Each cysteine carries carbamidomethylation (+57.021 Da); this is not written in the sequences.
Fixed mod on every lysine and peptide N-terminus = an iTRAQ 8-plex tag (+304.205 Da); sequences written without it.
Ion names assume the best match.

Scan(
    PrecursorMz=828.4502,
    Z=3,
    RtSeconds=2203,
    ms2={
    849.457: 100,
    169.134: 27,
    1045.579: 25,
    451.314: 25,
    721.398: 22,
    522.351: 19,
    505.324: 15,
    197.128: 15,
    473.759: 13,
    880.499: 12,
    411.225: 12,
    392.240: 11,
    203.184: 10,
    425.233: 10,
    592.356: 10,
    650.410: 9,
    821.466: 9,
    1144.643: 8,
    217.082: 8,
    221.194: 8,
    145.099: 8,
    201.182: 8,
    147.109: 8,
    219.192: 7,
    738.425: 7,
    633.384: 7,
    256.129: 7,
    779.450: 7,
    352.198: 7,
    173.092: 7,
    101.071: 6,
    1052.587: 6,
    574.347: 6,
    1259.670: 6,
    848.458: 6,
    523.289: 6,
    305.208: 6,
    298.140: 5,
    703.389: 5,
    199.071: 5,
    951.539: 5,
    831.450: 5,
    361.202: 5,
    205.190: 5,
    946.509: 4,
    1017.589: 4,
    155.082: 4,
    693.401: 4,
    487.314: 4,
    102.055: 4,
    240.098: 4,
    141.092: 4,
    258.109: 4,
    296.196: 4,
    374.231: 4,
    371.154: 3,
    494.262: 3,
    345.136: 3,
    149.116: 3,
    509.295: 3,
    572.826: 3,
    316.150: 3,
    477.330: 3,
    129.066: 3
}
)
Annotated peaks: 451.31 -> y1 +K; 522.35 -> y2 +A; 650.41 -> y3 +Q; 779.45 -> y4 +E; 880.50 -> y5 +T; 951.54 -> y6 +A; 1052.59 -> y7 +T; 392.24 -> b1 +S; 505.32 -> b2 +L; 592.36 -> b3 +S; 721.40 -> b4 +E; 849.46 -> b5 +Q; 946.51 -> b6 +P; 1045.58 -> b7 +V; 1144.64 -> b8 +V; 1259.67 -> b9 +D; 633.38 -> y3-NH3; 487.31 -> b2-H2O; 574.35 -> b3-H2O; 703.39 -> b4-H2O; 831.45 -> b5-H2O; 477.33 -> a2; 693.40 -> a4; 821.47 -> a5; 155.08 -> internal-TA-H2O; 169.13 -> internal-PV-CO; 173.09 -> internal-TA; 197.13 -> internal-PV; 199.07 -> internal-SE-H2O; 217.08 -> internal-SE; 240.10 -> internal-EQ-H2O; 258.11 -> internal-EQ; 296.20 -> internal-PVV; 298.14 -> internal-VDT-H2O; 316.15 -> internal-VDT; 345.14 -> internal-SEQ; 101.07 -> Q immonium; 102.06 -> E immonium; 305.21 -> tag ion
Best match: SLSEQPVVDTATATEQAK (high, 99%)
PTMs: only the fixed ones
Calculated monoisotopic mass: 2482.3376 Da
Mass error: -3.6 ppm
Explained intensity: 73%
Cleavages seen: 16 of 17
Protein: Negative elongation factor E (NELFE, A0A8C2S5X2)
Organism: Capra hircus
Measured neutral mass: 2482.329 Da

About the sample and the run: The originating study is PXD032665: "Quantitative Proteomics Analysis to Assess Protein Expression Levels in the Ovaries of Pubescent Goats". Sample: Capra hircus. Recorded for this sample: strain: Anhui white goat; material: ovary; itraq mix: prepubertal and pubertal ovaries. Protein digestion was performed with trypsin. The mass spectrometer was Q Exactive HF.